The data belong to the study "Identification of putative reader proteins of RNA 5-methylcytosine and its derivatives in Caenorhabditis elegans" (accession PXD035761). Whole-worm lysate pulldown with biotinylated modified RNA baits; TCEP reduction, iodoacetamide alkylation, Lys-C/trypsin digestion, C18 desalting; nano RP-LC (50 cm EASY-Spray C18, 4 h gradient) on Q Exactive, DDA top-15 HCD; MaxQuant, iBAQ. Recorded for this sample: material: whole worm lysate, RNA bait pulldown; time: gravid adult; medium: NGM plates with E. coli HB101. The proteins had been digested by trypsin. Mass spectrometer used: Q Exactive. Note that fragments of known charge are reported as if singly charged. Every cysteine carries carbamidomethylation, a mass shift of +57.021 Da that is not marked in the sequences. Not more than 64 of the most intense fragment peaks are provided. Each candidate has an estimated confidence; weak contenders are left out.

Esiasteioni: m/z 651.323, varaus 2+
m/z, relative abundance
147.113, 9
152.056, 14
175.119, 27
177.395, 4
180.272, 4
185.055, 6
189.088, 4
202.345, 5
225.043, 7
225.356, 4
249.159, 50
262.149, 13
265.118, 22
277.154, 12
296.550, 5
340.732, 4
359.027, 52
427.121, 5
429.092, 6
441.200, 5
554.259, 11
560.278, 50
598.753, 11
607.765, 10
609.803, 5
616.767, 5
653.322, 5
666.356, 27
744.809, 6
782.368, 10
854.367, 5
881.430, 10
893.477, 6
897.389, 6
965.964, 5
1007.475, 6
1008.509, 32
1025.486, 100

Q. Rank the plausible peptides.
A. YLGSVEVYESR - 99%

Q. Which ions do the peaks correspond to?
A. {"y1": 175.119, "a2": 249.159, "y2": 262.149, "b2": 277.154, "y4": 554.259, "y5": 653.322, "y6": 782.368, "y7": 881.430, "y9-H2O": 1007.475, "y9": 1025.486}

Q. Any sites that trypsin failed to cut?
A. None present.

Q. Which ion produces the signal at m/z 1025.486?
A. The signal at m/z 1025.486 is annotated y9: the last 9 residues (GSVEVYESR), charge 1+.